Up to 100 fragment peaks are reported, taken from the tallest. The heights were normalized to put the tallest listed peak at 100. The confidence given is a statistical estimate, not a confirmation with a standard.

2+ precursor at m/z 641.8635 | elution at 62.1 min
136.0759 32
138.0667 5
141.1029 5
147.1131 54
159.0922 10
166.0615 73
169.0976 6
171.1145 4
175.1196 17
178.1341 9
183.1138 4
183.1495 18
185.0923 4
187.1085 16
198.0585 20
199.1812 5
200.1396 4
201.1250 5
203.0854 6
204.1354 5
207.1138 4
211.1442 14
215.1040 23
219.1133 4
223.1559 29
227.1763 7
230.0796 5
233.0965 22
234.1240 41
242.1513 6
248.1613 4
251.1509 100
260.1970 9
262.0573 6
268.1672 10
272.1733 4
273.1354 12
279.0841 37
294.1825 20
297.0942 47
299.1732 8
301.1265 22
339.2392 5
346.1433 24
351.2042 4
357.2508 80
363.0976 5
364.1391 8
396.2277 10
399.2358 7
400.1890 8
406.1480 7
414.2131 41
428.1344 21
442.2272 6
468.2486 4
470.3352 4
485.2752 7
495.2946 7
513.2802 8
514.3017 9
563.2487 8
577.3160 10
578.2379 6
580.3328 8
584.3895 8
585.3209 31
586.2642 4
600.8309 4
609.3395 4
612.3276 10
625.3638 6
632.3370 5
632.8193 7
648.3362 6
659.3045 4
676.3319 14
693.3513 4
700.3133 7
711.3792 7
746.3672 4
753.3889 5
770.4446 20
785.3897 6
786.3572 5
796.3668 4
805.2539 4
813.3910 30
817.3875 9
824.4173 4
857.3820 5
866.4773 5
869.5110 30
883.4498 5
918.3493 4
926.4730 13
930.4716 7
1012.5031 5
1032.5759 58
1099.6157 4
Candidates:
1. IHYVADNIPIK - 99%
Modified residues: none | Chemical formula: C60H95N15O16 | Monoisotopic mass: 1281.7081 Da | Precursor mass error: +3.4 ppm | Explained intensity: 40% | From protein: Transferrin (692564, O97158) | Protein positions: 336-346 | Species: Bombyx mori | Observed mass: 1281.712 Da | Order taken from the database: A5-N7
Fragment matches:
251.1509  b2
357.2508  y3
1032.5759  y9
147.1131  y1
414.2131  b3
136.0759  Y immonium
585.3209  y10^2+
813.3910  b7
869.5110  y8
223.1559  a2
770.4446  y7
926.4730  b8
260.1970  y2
513.2802  b4
339.2392  y3-18
470.3352  y4
796.3668  b7-17

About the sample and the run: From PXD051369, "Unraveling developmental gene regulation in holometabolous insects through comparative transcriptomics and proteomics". organism=Bombyx mori. Sample details: material: whole animal; time: pupa, day 3 post-pupation; stage: pupa. Protease used: trypsin. Fragment spectra were generated by HCD and measured on Orbitrap Exploris 480.